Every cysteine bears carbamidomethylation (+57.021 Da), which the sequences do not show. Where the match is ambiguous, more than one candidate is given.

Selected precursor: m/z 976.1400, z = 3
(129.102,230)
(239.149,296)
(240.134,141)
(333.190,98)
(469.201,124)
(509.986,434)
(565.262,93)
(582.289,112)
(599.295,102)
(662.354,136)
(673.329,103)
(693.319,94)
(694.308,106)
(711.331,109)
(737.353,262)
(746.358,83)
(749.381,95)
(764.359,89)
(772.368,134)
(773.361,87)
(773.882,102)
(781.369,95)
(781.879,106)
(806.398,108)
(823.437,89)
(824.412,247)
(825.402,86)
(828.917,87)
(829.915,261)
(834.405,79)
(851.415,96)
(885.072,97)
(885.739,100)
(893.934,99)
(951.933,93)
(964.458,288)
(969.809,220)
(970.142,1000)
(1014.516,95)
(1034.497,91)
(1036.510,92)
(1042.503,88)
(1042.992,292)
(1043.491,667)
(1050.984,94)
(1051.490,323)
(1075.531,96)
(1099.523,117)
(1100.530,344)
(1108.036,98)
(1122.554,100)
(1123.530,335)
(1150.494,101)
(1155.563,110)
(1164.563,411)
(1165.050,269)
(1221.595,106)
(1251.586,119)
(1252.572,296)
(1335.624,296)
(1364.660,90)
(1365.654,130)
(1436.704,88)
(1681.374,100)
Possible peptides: {"QKDNLELPSAEHQAIESSQ(+0.98)ASVETWK": "75%", "QKDNLELPSAEHQ(+0.98)AIESSQASVETWK": "10%"}
The peaks do not settle the modification site.
Source protein: Splicing factor ESS-2 homolog (ESS2, Q96DF8); Residues: 192-217; Taxon: Homo sapiens; Neutral mass: 2925.398 Da
Matched peaks for the leading candidate: 129.102 [y1-H2O] | 239.149 [b2-H2O] | 240.134 [b2-NH3] | 333.190 [y2] | 469.201 [b4-NH3] | 582.289 [b5-NH3] | 662.354 [y5] | 673.329 [b12-NH3²⁺] | 711.331 [b6-NH3] | 737.353 [b13-NH3²⁺] | 749.381 [y6] | 772.368 [b14-H2O²⁺] | 773.882 [y14-H2O²⁺] | 781.369 [b14²⁺] | 823.437 [b7-H2O] | 824.412 [b7-NH3] | 828.917 [b15-H2O²⁺] | 851.415 [y15²⁺] | 893.934 [b16-NH3²⁺] | 970.142 [parent-H2O³⁺] | 1034.497 [y19-H2O²⁺] | 1036.510 [y9] | 1043.491 [y19²⁺] | 1123.530 [y10] | 1155.563 [y21-H2O²⁺] | 1164.563 [y21²⁺] | 1252.572 [y11] | 1335.624 [y24²⁺] | 1365.654 [y12] | 1436.704 [y13]

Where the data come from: Sample organism: Homo sapiens. Proteins were subjected to digestion with trypsin. Peptides were fragmented with HCD.